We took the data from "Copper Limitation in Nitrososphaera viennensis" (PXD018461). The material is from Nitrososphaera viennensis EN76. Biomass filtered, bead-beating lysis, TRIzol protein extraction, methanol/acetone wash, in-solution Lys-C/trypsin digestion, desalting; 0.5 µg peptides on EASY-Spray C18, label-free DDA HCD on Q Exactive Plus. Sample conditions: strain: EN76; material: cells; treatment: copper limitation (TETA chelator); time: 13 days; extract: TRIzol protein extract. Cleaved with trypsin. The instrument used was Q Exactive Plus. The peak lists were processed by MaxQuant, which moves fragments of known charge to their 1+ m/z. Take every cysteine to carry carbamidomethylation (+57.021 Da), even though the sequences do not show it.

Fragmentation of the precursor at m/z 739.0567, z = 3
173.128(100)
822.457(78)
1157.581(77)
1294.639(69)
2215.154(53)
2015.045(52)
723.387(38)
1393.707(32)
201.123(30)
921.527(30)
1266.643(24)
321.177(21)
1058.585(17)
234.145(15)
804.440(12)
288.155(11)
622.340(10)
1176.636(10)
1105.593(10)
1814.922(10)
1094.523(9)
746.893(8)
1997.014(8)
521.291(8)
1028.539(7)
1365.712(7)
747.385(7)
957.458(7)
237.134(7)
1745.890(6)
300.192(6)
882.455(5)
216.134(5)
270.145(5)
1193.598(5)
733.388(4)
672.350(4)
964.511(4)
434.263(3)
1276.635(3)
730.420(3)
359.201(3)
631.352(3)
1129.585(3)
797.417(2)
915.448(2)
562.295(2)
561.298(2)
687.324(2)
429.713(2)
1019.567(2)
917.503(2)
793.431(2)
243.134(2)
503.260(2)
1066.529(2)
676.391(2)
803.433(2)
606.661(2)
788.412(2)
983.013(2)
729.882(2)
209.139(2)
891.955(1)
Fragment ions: 234.145 [y2 +SK], 321.177 [y3 +S], 434.263 [y4 +L], 521.291 [y5 +S], 622.340 [y6 +T], 723.387 [y7 +T], 822.457 [y8 +V], 921.527 [y9 +V], 1058.585 [y10 +H], 793.431 [y14^2], 1814.922 [y16 +ND], 964.511 [y17^2 +I], 2015.045 [y18 +S], 672.350 [y18^3], 201.123 [b2 +SI], 288.155 [b3 +S], 915.448 [b8], 1028.539 [b9 +L], 1157.581 [b10 +E], 1294.639 [b11 +H], 1393.707 [b12 +V], 746.893 [b13^2 +V], 797.417 [b14^2 +T], 216.134 [y2-18], 804.440 [y8-18], 1997.014 [y18-18], 270.145 [b3-18], 1276.635 [b11-18], 788.412 [b14-18^2], 882.455 [b16-18^2], 173.128 [a2], 1129.585 [a10], 1266.643 [a11], 1365.712 [a12], 733.388 [parent-17^3], 2215.154 [parent], 209.139 [internal HV-28], 237.134 [internal HV], 243.134 [internal EL], 300.192 [internal VVT]
Peptide: SISINDRELEHVVTTSLSSK
Probability correct: 0.99
Monoisotopic mass: 2214.1492 Da
Error: -0.4 ppm
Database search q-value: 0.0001
From protein: Putative chaperonin Hsp60/Cpn60/TCP-1 (NVIE_014730, A0A060HGG3)
Neutral mass: 2214.148 Da